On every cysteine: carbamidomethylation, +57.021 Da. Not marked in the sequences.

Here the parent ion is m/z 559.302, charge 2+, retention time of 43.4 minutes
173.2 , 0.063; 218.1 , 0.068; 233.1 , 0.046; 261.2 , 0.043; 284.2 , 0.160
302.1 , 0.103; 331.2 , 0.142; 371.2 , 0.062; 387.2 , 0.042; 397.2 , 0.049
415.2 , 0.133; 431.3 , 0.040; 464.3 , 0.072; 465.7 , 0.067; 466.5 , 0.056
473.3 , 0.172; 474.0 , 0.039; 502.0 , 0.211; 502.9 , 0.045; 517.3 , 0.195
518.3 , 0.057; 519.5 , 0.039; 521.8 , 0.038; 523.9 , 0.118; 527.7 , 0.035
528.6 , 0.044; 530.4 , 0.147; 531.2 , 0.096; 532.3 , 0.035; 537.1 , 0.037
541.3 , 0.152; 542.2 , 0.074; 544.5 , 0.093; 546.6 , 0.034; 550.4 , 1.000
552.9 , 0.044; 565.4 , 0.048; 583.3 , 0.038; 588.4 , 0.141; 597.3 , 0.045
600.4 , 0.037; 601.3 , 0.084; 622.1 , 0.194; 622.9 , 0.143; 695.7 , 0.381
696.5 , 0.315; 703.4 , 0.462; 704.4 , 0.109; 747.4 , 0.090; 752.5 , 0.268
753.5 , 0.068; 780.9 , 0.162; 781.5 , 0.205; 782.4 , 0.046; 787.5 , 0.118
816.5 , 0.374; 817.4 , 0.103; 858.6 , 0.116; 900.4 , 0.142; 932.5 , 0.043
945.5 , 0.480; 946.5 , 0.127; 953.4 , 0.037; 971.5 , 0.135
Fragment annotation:
218.1,y2 +AK
331.2,y3 +L
517.3,y4 +W
588.4,y5 +A
703.4,y6 +D
816.5,y7 +L
945.5,y8 +E
473.3,y8^2
523.9,y9^2 +T
173.2,b2 +AT
302.1,b3 +E
415.2,b4 +L
530.4,b5 +D
601.3,b6 +A
787.5,b7 +W
900.4,b8 +L
971.5,b9 +A
284.2,b3-18
397.2,b4-18
583.3,b6-18
953.4,b9-18
387.2,a4
550.4,p-18^2
518.3,y4 13C
704.4,y6 13C
817.4,y7 13C
946.5,y8 13C
Plausible peptides:
1. ATELDAWLAK (high, 99%)
Modified residues: none
Monoisotopic mass: 1116.5815 Da
Cleavages seen: 9 of 9
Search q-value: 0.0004

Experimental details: Sample details: run type: standard; material: synthetic tryptic peptide pool. Tandem mass spectra were obtained on Orbitrap Fusion ETD by means of CID fragmentation. Fragments were measured at unit resolution, so match them within 0.5 m/z. The peptides are synthetic standards.